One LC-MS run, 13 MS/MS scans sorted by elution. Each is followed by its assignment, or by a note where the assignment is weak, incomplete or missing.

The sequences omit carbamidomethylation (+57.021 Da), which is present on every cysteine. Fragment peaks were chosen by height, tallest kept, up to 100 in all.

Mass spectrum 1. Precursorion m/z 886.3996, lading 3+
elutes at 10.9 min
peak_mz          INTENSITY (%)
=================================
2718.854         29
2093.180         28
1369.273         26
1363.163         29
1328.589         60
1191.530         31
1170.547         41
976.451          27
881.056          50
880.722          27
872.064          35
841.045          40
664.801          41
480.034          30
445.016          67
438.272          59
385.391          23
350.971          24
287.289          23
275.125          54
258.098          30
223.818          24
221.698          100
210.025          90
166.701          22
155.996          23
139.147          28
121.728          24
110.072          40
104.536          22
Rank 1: HHEASSHADISRHSQ(deam)AGQGQSEGSR
Chance of being right: 0.45
Alternative assignments: HHEASSHADISRHSQAGQGQSEGSR via the M+1 peak [0.10]
The extra dalton could be deamidation or an isotope peak.
Peak identities (best match):
  1328.589 b12
  275.125 b2
  881.056 prec-NH3^3 iso1
  664.801 b12^2
  110.072 H immonium
  880.722 prec-NH3^3
  976.451 y10

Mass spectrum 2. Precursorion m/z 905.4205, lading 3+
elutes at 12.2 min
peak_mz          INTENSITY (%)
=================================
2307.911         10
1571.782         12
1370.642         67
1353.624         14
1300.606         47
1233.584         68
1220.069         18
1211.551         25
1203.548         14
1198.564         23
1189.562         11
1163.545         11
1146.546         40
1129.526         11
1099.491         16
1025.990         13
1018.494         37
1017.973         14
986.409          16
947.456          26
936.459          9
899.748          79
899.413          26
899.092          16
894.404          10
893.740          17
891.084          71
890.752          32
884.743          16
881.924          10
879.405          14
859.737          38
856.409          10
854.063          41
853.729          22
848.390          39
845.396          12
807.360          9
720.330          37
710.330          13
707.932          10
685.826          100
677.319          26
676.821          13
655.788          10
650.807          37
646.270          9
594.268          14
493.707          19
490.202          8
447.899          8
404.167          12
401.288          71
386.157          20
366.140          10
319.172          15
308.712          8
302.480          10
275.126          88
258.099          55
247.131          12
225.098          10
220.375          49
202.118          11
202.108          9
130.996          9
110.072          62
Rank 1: HHEASTHADISRHSQ(deam)AVQGQSEGSR via the M+1 peak
Chance of being right: 0.75
Alternative assignments: HHEASTHADISRHSQAVQGQSEGSR via the M+2 peak [0.15]
The extra dalton could be deamidation or an isotope peak.
Peak identities (best match):
  275.126 b2
  899.748 prec-NH3^3 iso1
  110.072 H immonium
  1146.546 y22-H2O^2
  848.390 y8
  1018.494 y10
  720.330 y7
  947.456 y9
  899.413 prec-NH3^3
  677.319 y13-H2O^2
  1211.551 y23-NH3^2
  386.157 b3-H2O
  493.707 b9^2
  1220.069 y23^2
  1099.491 b10
  986.409 b9
  899.092 prec-H2O^3
  319.172 y3
  1353.624 y13-H2O
  1025.990 b19^2
  247.131 a2
  404.167 b3
  1129.526 y11-H2O

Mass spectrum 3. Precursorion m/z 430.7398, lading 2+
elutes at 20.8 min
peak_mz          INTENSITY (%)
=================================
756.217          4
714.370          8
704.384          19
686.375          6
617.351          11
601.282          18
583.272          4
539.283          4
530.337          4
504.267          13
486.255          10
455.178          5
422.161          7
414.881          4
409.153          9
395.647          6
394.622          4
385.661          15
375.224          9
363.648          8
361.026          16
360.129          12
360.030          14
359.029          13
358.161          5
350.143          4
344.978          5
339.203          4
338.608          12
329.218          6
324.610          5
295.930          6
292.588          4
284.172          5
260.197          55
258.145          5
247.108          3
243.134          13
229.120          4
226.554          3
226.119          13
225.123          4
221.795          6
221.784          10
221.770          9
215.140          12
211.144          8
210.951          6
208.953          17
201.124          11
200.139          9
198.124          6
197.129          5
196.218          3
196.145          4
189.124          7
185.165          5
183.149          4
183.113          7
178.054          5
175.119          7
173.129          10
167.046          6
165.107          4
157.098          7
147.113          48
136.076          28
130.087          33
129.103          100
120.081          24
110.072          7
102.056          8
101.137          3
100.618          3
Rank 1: (fo)-KTIDDLK
Chance of being right: 0.90
Elemental formula: C37H65N9O14
Precursor mass error: -0.1 ppm
Bond coverage: 5 of 6
Peak identities:
  129.103 a1
  260.197 y2
  147.113 y1
  130.087 y1-NH3
  704.384 y6
  601.282 b5
  486.255 b4
  375.224 y3
  714.370 b6
  157.098 b1
  686.375 y6-H2O
  258.145 b2
  583.272 b5-H2O

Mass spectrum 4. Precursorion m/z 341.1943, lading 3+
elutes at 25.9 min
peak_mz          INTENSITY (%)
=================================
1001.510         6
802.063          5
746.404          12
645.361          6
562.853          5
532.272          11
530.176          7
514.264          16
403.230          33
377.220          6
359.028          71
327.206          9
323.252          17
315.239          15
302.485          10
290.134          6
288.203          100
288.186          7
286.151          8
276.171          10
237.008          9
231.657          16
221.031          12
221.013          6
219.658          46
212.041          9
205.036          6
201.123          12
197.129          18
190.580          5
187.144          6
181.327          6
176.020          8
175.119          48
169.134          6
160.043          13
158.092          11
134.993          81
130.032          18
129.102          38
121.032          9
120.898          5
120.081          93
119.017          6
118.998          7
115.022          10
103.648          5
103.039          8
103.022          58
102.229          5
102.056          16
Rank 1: FKTIEDLR
Chance of being right: 0.99
Elemental formula: C46H76N12O14
Precursor mass error: +0.7 ppm
Bond coverage: 6 of 7
Peak identities:
  288.203 y2
  120.081 F immonium
  175.119 y1
  403.230 y3
  514.264 y4-H2O
  102.056 E immonium
  746.404 y6
  158.092 y1-NH3
  532.272 y4
  276.171 b2
  377.220 b3
  645.361 y5

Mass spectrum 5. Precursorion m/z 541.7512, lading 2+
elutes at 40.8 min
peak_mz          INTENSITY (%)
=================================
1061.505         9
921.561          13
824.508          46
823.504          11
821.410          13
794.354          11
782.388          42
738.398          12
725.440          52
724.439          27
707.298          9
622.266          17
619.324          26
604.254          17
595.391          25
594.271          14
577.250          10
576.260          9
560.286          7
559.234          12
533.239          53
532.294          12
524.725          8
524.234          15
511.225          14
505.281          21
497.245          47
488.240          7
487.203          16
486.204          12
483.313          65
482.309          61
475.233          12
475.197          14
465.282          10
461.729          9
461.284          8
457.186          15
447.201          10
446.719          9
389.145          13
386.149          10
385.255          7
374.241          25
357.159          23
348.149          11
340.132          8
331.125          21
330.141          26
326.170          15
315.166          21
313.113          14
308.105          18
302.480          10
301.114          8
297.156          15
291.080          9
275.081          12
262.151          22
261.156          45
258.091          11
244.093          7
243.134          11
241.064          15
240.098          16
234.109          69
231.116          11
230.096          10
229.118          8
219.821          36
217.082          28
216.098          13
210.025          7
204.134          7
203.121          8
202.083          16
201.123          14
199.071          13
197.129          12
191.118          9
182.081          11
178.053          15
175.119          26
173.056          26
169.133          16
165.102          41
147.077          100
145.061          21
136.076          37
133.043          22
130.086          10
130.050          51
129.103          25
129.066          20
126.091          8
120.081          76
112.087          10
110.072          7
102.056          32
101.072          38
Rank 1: (carb)-EQYNMLGGK
Chance of being right: 0.75
Peak identities:
  533.239 prec-NH3^2
  261.156 y3
  782.388 y7
  101.072 Q immonium
  136.076 Y immonium
  102.056 E immonium
  173.056 b1
  619.324 y6
  129.103 y1-H2O
  374.241 y4
  145.061 a1
  505.281 y5
  130.086 y1-NH3
  301.114 b2
  204.134 y2

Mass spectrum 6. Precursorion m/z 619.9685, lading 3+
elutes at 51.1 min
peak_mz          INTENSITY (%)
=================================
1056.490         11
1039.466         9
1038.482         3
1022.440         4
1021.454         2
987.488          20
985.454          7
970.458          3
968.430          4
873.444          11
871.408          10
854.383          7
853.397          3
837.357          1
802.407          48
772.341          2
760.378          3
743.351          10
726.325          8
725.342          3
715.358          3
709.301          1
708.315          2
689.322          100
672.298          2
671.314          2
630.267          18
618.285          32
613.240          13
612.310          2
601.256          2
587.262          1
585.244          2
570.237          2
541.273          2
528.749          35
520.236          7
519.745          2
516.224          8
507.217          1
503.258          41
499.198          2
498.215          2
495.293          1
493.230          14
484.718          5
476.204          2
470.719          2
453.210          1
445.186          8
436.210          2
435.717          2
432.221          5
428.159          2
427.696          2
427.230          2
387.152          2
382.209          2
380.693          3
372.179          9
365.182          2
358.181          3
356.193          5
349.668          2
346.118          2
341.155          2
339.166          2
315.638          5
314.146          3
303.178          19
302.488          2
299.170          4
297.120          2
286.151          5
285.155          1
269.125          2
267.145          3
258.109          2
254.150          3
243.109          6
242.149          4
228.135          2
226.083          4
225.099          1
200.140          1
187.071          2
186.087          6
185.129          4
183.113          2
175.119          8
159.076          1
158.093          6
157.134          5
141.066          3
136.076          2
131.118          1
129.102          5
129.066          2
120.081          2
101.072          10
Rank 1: (fo)-KQCANLQNAIADAEQR
Chance of being right: 0.85
Elemental formula: C74H124N26O28S
Precursor mass error: +2.0 ppm
Bond coverage: 14 of 15
Peak identities:
  689.322 y6
  802.407 y7
  503.258 y4
  528.749 b9^2
  618.285 y5
  987.488 y9
  303.178 y2
  630.267 b5
  493.230 b8^2
  613.240 b5-NH3
  873.444 y8
  1056.490 b9
  101.072 Q immonium
  743.351 b6
  871.408 b7
  1039.466 b9-NH3
  372.179 b6^2
  175.119 y1
  726.325 b6-NH3
  516.224 b4
  445.186 b3
  520.236 b9-NH3^2
  854.383 b7-NH3
  985.454 b8
  158.093 y1-NH3
  186.087 internal AN
  243.109 internal QN
  484.718 b8-NH3^2
  129.102 a1
  157.134 internal AI-CO
  286.151 y2-NH3
  315.638 b5^2
  432.221 y3
  356.193 internal NLQ
  242.149 internal LQ
  968.430 b8-NH3
  185.129 internal AI
  299.170 internal ANL
  715.358 a6
  725.342 b6-H2O
  267.145 b2-H2O
  853.397 b7-H2O
  1038.482 b9-H2O
  314.146 internal QNA
  970.458 y9-NH3
  519.745 b9-H2O^2
  672.298 y6-NH3
  671.314 y6-H2O
  498.215 b4-H2O
  499.198 b4-NH3
  427.696 b7-NH3^2
  187.071 internal AD
  258.109 internal EQ
  427.230 internal ANLQ
  346.118 internal CAN
  436.210 b7^2
  387.152 internal ADAE
  228.135 internal NL
  428.159 b3-NH3
  601.256 y5-NH3
  200.140 internal NL-CO
  159.076 internal AD-CO
  285.155 b2

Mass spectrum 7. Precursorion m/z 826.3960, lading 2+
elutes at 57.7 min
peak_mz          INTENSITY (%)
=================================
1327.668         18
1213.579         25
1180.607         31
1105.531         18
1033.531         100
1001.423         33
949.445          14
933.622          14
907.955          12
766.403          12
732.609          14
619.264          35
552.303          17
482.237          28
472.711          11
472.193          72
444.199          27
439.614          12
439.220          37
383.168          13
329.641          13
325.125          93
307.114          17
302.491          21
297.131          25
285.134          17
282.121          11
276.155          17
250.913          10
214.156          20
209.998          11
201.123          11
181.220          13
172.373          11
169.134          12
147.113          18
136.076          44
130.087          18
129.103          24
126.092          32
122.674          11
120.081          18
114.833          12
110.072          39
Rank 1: (carb)-GSHFFPGNNVIYEK
Chance of being right: 0.65
Peak identities:
  1033.531 y9
  325.125 b3
  472.193 b4
  136.076 Y immonium
  110.072 H immonium
  439.220 y3
  619.264 b5
  1001.423 b9
  1180.607 y10
  482.237 internal PGNNV
  444.199 b8^2
  297.131 a3
  1213.579 b11
  129.103 y1-H2O
  147.113 y1
  120.081 F immonium
  1327.668 y11
  130.087 y1-NH3
  552.303 y4
  285.134 internal HF
  307.114 b3-H2O
  276.155 y2
  383.168 internal PGNN

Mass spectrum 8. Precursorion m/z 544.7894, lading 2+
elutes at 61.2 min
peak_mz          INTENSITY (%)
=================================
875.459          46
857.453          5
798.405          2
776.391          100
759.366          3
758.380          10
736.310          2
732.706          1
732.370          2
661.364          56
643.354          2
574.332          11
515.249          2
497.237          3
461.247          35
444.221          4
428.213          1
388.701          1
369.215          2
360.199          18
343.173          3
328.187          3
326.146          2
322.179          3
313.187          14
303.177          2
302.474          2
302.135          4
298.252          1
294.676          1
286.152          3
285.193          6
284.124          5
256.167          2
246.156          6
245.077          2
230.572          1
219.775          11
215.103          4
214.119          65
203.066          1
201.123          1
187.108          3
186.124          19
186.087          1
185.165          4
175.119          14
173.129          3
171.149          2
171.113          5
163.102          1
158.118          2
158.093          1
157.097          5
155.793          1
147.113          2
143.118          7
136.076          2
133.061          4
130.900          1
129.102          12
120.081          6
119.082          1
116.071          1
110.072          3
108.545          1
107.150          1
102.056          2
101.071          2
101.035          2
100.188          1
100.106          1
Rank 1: (carb)-GIVDSITGQR
Chance of being right: 0.85
Elemental formula: C44H77N15O17
Precursor mass error: +1.9 ppm
Bond coverage: 9 of 9
Peak identities:
  776.391 y7
  214.119 b2
  661.364 y6
  875.459 y8
  461.247 y4
  186.124 a2
  360.199 y3
  175.119 y1
  313.187 b3
  574.332 y5
  758.380 y7-H2O
  285.193 a3
  284.124 internal VDS-H2O
  857.453 y8-H2O
  444.221 y4-NH3
  215.103 internal VD
  302.135 internal VDS
  759.366 y7-NH3
  173.129 internal SI-CO
  322.179 y6-H2O^2
  286.152 y2-NH3
  343.173 y3-NH3
  497.237 b5-H2O
  328.187 internal IVD
  187.108 internal VD-CO
  643.354 y6-H2O
  303.177 y2
  101.035 b1
  515.249 b5
  101.071 Q immonium
  428.213 b4
  203.066 internal DS
  158.093 y1-NH3
  388.701 y7^2
  201.123 internal SI
  186.087 internal GQ

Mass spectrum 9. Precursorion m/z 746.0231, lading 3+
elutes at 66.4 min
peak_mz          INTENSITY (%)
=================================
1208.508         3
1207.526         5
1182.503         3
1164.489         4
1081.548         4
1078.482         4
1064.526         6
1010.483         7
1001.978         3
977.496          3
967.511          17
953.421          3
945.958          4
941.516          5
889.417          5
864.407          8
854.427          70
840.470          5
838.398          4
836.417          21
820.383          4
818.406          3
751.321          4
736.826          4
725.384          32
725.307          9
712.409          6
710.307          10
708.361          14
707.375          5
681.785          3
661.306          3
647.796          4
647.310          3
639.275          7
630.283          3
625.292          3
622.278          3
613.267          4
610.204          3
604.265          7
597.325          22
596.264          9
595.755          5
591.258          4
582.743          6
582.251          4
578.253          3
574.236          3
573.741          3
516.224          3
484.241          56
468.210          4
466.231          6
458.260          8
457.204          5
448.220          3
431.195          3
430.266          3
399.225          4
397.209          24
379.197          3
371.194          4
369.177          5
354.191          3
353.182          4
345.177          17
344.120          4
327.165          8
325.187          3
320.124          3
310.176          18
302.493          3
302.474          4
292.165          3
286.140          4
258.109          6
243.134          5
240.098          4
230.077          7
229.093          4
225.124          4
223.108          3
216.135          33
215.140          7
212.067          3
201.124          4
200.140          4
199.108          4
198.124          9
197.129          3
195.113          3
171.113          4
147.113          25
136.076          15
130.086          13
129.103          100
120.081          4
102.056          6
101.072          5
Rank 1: SKELTTEIDNNIEQISSYK plus an aluminium ion in place of three protons (+23.958 Da), site not determined
Chance of being right: 0.90
Peak identities:
  129.103 y1-H2O
  854.427 y7
  484.241 y4
  216.135 b2
  725.384 y6
  147.113 y1
  397.209 y3
  597.325 y5
  836.417 y7-H2O
  310.176 y2
  967.511 y8
  345.177 b3
  136.076 Y immonium
  708.361 y6-NH3
  130.086 y1-NH3
  198.124 b2-H2O
  458.260 b4
  327.165 b3-H2O
  230.077 internal DN
  215.140 internal LT
  466.231 y4-H2O
  102.056 E immonium
  258.109 internal EQ
  1064.526 y9-NH3
  101.072 Q immonium
  457.204 internal IDNN
  243.134 internal EL
  707.375 y6-H2O
  371.194 internal IEQ
  344.120 internal DNN
  240.098 internal EQ-H2O
  201.124 internal IS
  353.182 internal IEQ-H2O
  225.124 internal EL-H2O
  229.093 internal NN
  199.108 y3^2
  1081.548 y9
  197.129 internal LT-H2O
  379.197 y3-H2O
  292.165 y2-H2O
  354.191 y6-H2O^2
  430.266 a4

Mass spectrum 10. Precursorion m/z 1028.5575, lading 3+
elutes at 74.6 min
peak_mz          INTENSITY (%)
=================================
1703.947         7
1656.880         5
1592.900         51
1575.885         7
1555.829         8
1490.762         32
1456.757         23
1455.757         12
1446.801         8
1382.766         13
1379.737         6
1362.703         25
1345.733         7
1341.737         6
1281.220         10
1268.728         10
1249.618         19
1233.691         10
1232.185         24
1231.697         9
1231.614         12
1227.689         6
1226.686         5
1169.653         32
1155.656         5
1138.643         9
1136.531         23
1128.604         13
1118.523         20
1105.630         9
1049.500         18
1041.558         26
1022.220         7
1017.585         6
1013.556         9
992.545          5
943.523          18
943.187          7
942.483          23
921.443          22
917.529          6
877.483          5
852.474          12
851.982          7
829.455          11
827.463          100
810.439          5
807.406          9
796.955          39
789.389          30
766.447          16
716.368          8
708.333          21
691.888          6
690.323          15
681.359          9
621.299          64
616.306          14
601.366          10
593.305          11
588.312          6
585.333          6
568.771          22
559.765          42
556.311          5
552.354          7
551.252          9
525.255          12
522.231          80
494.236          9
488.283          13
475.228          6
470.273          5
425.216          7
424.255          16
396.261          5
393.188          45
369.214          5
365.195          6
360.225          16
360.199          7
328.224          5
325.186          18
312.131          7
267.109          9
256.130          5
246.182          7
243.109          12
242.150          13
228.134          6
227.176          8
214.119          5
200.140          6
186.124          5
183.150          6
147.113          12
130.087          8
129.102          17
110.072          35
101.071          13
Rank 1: IIEDLRAQIFAN(deam)TVDNARIVLQIDNAR via the M+1 peak
Chance of being right: 0.30
Alternative assignments: IIEDLRAQ(deam)IFANTVDNARIVLQIDNAR via the M+1 peak [0.20]; IIEDLRAQIFANTVDNARIVLQIDNAR via the M+2 peak [0.15]; IIEDLRAQIFANTVDN(deam)ARIVLQIDNAR via the M+1 peak [0.05]
The extra dalton could be deamidation or an isotope peak.
Peak identities (best match):
  942.483 y17^2
  101.071 Q immonium
  1382.766 y12
  829.455 y7
  1268.728 y11
  716.368 y6
  227.176 b2
  360.199 y3
  1022.220 prec-H2O^3
  475.228 y4
  588.312 y5
  691.888 y12^2
  328.224 a3
  470.273 b8^2

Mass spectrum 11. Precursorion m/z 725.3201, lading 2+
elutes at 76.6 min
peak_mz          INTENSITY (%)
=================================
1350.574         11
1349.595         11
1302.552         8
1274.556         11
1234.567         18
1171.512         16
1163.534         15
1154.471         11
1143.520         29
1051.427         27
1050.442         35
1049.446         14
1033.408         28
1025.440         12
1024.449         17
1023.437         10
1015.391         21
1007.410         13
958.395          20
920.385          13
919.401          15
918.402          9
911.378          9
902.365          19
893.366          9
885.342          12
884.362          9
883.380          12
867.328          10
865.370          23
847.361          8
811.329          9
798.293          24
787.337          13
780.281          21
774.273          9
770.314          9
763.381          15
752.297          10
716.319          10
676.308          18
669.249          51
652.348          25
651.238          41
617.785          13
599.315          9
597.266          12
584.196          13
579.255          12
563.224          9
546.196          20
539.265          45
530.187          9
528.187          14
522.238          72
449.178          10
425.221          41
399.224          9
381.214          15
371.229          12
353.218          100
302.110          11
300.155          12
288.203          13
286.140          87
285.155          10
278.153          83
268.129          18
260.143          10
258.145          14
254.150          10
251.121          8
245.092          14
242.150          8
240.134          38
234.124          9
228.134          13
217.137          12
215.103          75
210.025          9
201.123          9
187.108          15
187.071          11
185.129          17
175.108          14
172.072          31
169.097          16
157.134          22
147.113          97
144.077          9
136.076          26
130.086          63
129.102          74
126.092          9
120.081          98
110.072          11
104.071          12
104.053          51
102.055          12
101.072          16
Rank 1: VDALMDEINFMK + an aluminium ion in place of three protons (+23.958 Da) (site open)
Chance of being right: 0.90
Peak identities:
  120.081 F immonium
  147.113 y1
  286.140 b3
  278.153 y2
  215.103 b2
  129.102 y1-H2O
  522.238 y4-NH3
  130.086 y1-NH3
  104.053 M immonium
  669.249 b6
  539.265 y4
  425.221 y3
  651.238 b6-H2O
  1033.408 y8-H2O
  652.348 y5
  798.293 b7
  157.134 internal AL-CO
  780.281 b7-H2O
  902.365 y7-H2O
  268.129 b3-H2O
  185.129 internal AL
  381.214 b4-H2O
  187.108 a2
  763.381 y6-H2O
  258.145 a3
  228.134 internal IN
  920.385 y7
  1007.410 b9-H2O
  300.155 internal DAL
  102.055 E immonium
  883.380 a8
  371.229 a4
  1154.471 b10-H2O
  187.071 internal DA
  1350.574 y11
  716.319 prec-H2O^2
  260.143 y2-H2O
  893.366 b8-H2O
  399.224 b4
  911.378 b8

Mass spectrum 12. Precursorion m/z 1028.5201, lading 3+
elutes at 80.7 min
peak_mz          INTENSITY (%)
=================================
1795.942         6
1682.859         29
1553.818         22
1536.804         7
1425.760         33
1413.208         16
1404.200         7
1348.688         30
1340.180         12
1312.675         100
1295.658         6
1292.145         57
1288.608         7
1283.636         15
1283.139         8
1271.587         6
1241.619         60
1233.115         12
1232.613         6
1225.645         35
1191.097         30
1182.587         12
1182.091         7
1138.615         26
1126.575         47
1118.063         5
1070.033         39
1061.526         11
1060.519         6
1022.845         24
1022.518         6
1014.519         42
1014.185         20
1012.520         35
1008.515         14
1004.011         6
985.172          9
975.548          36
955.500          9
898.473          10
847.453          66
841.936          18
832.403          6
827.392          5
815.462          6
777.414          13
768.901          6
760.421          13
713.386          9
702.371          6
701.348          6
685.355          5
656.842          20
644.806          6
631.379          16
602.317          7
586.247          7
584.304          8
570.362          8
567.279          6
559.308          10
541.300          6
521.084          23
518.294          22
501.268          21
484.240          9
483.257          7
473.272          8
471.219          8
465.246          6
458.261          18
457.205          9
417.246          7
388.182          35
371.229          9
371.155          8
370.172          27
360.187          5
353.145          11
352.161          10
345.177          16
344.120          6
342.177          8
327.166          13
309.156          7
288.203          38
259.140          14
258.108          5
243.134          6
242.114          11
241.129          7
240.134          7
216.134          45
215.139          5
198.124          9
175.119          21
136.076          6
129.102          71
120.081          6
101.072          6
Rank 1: SK(carb)ELTTEIDNNIEQISSYKSEITELR
Chance of being right: 0.50
Alternative assignments: (carb)-SKELTTEIDNNIEQISSYKSEITELR [0.40]
The peaks do not settle the modification site.
Peak identities (best match):
  1312.675 y11
  847.453 y7
  1241.619 y21^2
  1292.145 y22^2
  1126.575 y19^2
  216.134 internal KS
  1070.033 y18^2
  288.203 y2
  975.548 y8
  1012.520 y17^2
  1225.645 y10
  388.182 b3
  1425.760 y12
  1348.688 y23^2
  1191.097 y20^2
  1682.859 y14
  370.172 b3-H2O
  1138.615 y9
  1022.845 prec-NH3^3
  1553.818 y13
  518.294 y4
  501.268 b4
  175.119 y1
  656.842 y11^2
  458.261 internal KSEI
  841.936 y14^2
  1413.208 y24^2
  345.177 internal KSE
  631.379 y5
  1283.636 b22^2
  259.140 b2
  760.421 y6
  327.166 internal KSE-H2O
  777.414 y13^2
  1233.115 y21-NH3^2
  1182.587 y20-NH3^2
  1340.180 y23-NH3^2
  1061.526 y18-NH3^2
  242.114 b2-NH3
  898.473 y15^2
  457.205 internal IDNN
  198.124 internal KS-H2O
  484.240 b4-NH3
  713.386 y12^2
  955.500 y16^2
  371.155 b3-NH3
  471.219 internal NNIE
  584.304 b5-H2O
  1283.139 y22-H2O^2
  342.177 internal NNI
  473.272 a4
  1288.608 b11
  1404.200 y24-H2O^2
  1182.091 y20-H2O^2
  241.129 b2-H2O
  483.257 b4-H2O
  417.246 y3
  602.317 b5
  1536.804 y13-NH3
  136.076 Y immonium
  1295.658 y11-NH3
  1004.011 y17-NH3^2
  644.806 b11^2
  1232.613 y21-H2O^2
  1060.519 b9
  1271.587 b11-NH3
  701.348 b12^2
  1022.518 prec-H2O^3
  243.134 internal EL
  768.901 y13-NH3^2
  101.072 Q immonium
  1795.942 y15
  832.403 b7
  344.120 internal DNN
  1118.063 y19-NH3^2
  215.139 internal LT
  258.108 internal EQ
  685.355 b6-H2O
  360.187 a3

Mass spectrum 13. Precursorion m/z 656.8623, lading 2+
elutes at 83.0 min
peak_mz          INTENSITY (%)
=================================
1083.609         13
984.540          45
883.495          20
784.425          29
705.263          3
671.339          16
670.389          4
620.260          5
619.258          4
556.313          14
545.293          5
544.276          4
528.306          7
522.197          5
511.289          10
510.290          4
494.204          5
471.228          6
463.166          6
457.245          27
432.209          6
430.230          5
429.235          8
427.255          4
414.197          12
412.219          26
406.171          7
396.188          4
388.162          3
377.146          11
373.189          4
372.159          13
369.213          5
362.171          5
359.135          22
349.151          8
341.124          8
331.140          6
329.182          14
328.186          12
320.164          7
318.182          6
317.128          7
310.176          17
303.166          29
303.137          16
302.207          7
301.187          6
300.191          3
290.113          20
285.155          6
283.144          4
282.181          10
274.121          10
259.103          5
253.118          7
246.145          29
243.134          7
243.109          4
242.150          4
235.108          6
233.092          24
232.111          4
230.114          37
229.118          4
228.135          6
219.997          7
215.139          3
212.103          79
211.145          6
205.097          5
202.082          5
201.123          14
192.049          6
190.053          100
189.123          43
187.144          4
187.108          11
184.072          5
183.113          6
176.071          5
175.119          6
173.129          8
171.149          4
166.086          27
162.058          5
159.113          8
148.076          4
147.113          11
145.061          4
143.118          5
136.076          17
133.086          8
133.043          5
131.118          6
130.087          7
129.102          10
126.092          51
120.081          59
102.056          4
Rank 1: (carb)-SVVTVIDVFYK
Chance of being right: 0.85
Elemental formula: C62H97N13O18
Precursor mass error: +2.0 ppm
Bond coverage: 9 of 10
Peak identities:
  212.103 b2-H2O
  120.081 F immonium
  984.540 y8
  230.114 b2
  784.425 y6
  457.245 y3
  412.219 b4-H2O
  883.495 y7
  136.076 Y immonium
  310.176 y2
  671.339 y5
  556.313 y4
  329.182 b3
  1083.609 y9
  328.186 internal VID
  147.113 y1
  282.181 internal VVT-H2O
  511.289 b5-H2O
  129.102 y1-H2O
  429.235 internal TVID
  130.087 y1-NH3
  301.187 a3
  430.230 b4
  362.171 internal DVF
  427.255 internal VIDV
  300.191 internal VVT

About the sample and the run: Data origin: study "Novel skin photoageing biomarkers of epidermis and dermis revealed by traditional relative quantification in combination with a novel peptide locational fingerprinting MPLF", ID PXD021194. The sample was obtained from Homo sapiens. Protease used: trypsin. MS/MS on Q Exactive, fragmentation by HCD.